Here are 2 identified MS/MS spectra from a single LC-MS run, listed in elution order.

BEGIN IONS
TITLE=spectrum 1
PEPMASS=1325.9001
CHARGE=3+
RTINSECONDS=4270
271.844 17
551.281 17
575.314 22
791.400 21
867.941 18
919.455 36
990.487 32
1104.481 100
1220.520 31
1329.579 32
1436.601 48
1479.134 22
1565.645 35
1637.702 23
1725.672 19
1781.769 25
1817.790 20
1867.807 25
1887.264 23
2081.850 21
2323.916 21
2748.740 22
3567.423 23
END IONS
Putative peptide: VREGEEM(ox)EGAPQTSATTSETSGSAESEDDAGATDSEIAR via the M+1 peak
P(correct): 90%
Fragment annotation: 575.314 = y5, 791.400 = y7, 919.455 = y9, 990.487 = y10, 1220.520 = y12, 1436.601 = y14, 1565.645 = y15, 1867.807 = y19, 1104.481 = b10, 1329.579 = b12

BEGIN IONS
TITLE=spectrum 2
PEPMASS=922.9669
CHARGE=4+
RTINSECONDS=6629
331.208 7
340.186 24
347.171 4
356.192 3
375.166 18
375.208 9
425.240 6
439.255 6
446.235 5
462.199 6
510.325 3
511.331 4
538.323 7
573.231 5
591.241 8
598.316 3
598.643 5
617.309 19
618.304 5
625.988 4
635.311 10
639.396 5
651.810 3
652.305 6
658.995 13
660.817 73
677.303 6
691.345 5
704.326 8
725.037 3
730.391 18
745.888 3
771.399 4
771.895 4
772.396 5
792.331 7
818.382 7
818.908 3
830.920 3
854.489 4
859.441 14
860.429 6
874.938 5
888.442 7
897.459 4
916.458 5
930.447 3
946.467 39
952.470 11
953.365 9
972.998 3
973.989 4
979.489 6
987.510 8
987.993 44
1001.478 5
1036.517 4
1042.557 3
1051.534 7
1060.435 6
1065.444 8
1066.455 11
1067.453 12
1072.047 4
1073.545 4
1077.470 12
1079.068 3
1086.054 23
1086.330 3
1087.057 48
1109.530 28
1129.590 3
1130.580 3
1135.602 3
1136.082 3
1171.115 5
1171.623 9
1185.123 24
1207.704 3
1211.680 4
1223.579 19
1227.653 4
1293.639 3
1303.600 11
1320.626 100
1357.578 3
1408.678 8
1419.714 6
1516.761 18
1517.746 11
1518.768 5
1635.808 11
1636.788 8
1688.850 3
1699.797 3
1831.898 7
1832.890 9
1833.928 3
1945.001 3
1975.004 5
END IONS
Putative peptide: VVPELPEKYRPHQN(deam)GIDQAPVPNYSEINQMPK
P(correct): 95%
Fragment annotation: 375.208 = y3, 617.309 = y5, 730.391 = y6, 859.441 = y7, 946.467 = y8, 1109.530 = y9, 1223.579 = y10, 1320.626 = y11, 660.817 = y11^2, 1419.714 = y12, 1516.761 = y13, 425.240 = b4, 538.323 = b5, 1211.680 = b10, 987.510 = b17^2, 1051.534 = b18^2, 1087.057 = b19^2, 725.037 = b19^3, 1185.123 = b21^2, 1303.600 = y11-NH3, 651.810 = y11-H2O^2, 652.305 = y11-NH3^2, 340.186 = PEL internal, 356.192 = INQ internal, 375.166 = PNY internal, 439.255 = VPEL internal, 462.199 = PNYS internal, 591.241 = PNYSE internal, 704.326 = PNYSEI internal

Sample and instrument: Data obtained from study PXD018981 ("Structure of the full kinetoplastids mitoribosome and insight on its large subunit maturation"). Species listed for the study: Leishmania tarentolae and Trypanosoma cruzi cruzi. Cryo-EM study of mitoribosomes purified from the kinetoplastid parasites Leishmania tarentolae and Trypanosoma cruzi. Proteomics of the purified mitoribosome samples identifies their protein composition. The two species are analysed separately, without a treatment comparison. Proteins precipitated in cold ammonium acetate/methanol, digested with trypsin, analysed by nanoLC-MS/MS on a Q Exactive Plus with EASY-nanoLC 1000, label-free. The enzyme used for digestion was trypsin. Fragmentation = HCD.